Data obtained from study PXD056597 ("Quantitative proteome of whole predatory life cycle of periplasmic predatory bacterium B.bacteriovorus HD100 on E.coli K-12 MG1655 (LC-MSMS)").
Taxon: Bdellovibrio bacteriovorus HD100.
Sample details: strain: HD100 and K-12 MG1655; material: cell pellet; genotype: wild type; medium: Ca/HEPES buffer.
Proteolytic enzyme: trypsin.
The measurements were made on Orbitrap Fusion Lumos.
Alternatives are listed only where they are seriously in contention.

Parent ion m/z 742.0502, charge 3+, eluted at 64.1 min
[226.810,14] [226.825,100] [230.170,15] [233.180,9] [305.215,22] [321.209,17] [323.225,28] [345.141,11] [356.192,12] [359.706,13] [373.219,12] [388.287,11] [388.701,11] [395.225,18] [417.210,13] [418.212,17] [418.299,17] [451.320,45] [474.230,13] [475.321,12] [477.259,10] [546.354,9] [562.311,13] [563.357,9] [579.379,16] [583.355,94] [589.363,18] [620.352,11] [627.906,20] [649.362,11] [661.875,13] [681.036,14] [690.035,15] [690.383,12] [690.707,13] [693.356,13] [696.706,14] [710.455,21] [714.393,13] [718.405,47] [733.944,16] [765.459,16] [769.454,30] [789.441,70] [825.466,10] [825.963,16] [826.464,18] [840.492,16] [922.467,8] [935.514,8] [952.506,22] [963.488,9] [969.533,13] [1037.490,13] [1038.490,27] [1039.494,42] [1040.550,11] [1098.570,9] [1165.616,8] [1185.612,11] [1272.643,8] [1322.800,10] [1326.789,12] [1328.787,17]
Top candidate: [+304.2071]-IGNEAYSSEEASVPLPTR
Match probability: 99%
Not ruled out: n/a
Chemical formula: C90[13C]7H155N23[15N]2O34
Backbone bonds with an ion: 13 of 17
Source protein: Putative adenylate cyclase (cyaA10, Q6MJU7)
Location: 129-146
Neutral mass: 2223.129 Da
Residues the ladder does not order: S12-V13, P14-L15, P16-R18
Labelled peaks: 305.215 (intact tag); 356.192 (y3-NH3); 373.219 (y3); 418.299 (b1); 475.321 (b2); 583.355 (y5); 589.363 (b3); 718.405 (b4); 769.454 (y7); 789.441 (b5); 840.492 (y8); 952.506 (b6); 969.533 (y9); 1098.570 (y10); 1185.612 (y11); 1272.643 (y12)